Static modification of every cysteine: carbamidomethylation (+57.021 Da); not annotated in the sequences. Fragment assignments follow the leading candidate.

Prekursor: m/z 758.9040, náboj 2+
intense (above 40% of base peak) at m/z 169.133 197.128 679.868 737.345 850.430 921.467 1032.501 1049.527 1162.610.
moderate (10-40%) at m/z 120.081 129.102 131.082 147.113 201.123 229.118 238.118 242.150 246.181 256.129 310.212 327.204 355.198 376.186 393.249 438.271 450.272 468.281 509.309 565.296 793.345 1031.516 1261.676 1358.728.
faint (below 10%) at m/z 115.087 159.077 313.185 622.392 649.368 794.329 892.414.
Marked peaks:
120.081  imm. F
129.102  y1-18
131.082  a2
147.113  y1
159.077  b2
169.133  internal-PV-28
197.128  internal-PV
238.118  b3-18
242.150  internal-LQ
246.181  y2
256.129  b3
310.212  internal-PVL
313.185  internal-LQA
327.204  a4
355.198  b4
393.249  y3
438.271  internal-PVLQ
450.272  b5-18
468.281  b5
509.309  internal-PVLQA
565.296  y5
622.392  internal-PVLQAL
649.368  b7-18
679.868  y13^2+
737.345  y7
850.430  y8
921.467  y9
1031.516  y10-18
1032.501  y10-17
1049.527  y10
1162.610  y11
1261.676  y12
1358.728  y13
Best match: GTPVLQALGDGDFVK - high
Modifications: none
Formula: C68H109N17O22
Theoretical neutral mass: 1515.7933 Da
Mass error: +0.1 ppm
Explained intensity: 93%
Order taken from the database: G1-T2, G9-D10, G11-D12

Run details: Organism of origin: Homo sapiens. Recorded for this sample: run type: fraction series; strain: Hep3B; material: cells; health: hepatocellular carcinoma; method: Q Exactive, data-dependent LC-MS/MS; fraction: fraction 7. Fragmentation was carried out by HCD.